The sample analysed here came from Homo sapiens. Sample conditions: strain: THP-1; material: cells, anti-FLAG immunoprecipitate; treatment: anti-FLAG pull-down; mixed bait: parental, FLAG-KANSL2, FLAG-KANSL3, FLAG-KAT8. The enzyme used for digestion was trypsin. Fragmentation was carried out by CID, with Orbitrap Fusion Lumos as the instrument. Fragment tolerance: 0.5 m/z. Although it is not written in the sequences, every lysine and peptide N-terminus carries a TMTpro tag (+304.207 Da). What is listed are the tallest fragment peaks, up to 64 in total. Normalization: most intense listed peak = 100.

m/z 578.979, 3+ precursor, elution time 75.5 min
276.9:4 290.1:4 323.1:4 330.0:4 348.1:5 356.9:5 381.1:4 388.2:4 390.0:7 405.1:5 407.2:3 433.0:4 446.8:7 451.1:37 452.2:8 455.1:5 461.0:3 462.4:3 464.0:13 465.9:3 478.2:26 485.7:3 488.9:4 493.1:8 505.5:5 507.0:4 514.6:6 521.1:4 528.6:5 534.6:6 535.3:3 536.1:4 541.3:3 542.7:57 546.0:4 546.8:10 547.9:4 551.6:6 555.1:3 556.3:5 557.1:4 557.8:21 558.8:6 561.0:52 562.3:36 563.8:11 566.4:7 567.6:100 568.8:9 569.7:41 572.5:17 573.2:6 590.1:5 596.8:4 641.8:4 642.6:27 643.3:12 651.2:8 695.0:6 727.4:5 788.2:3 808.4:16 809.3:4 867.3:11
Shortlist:
1. NFELM[+15.9949]EAEK, probable
Molecular formula: C64[13C]14H125N13[15N]4O24S
Matched intensity: 27%
Backbone bonds with an ion: 4 of 8
Source protein: Erlin-1 (ERLIN1, O75477)
Protein positions: 184-192
Taxon: Homo sapiens
Stretches of unproven order: N1-L4, A7-E8
Matched peaks: 451.1 y1; 452.2 y1 M+1; 464.0 y5²⁺; 478.2 b5²⁺; 542.7 b6²⁺; 642.6 b8²⁺; 651.2 y3; 808.4 b4; 809.3 b4 M+1